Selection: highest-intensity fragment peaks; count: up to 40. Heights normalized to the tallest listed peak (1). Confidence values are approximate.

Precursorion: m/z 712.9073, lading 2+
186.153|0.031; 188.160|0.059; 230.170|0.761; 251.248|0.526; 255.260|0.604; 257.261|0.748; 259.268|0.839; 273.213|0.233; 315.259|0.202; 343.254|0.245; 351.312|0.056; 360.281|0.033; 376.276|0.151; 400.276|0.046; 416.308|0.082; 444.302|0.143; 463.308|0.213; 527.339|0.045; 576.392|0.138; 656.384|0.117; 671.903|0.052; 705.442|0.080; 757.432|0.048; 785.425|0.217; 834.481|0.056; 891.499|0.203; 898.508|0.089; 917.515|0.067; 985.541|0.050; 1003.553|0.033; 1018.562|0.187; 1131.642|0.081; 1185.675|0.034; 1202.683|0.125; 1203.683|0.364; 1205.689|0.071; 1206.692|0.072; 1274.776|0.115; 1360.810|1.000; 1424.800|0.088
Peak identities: {"y1 +K[TMT6plex]": 376.276, "y2 +S": 463.308, "y3 +I": 576.392, "y4 +E": 705.442, "y5 +E": 834.481, "b1 +[TMT6plex]-L": 343.254, "b2 +T": 444.302, "y6-CH4SO": 917.515, "y7-CH4SO": 1018.562, "b3-CH4SO": 527.339, "b4-CH4SO": 656.384, "b5-CH4SO": 785.425, "b6-CH4SO": 898.508, "b7-CH4SO": 985.541, "a1": 315.259, "a2": 416.308, "parent": 1424.800, "intact tag": 230.170}
Proposed peptides:
1. [TMT6plex]-LTM[Oxidation]EEISK[TMT6plex] (confident, 99%)
Modified residues: a TMT 6/10/11-plex tag on the N-terminus, oxidation on M3 and a TMT 6/10/11-plex tag on K8 | Monoisotopic mass: 1423.7998 Da | Precursor mass error: +0.2 ppm | Share of listed intensity explained: 35% | Cleavages seen: 7 of 7 | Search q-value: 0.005 | Order not shown by the fragments: none

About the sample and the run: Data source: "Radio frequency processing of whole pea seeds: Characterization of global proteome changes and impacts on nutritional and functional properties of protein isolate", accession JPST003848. Sample source (organism): Lathyrus oleraceus subsp. oleraceus. The sample: material: seed protein isolate. Proteins were digested with trypsin. The spectra were recorded on Q Exactive.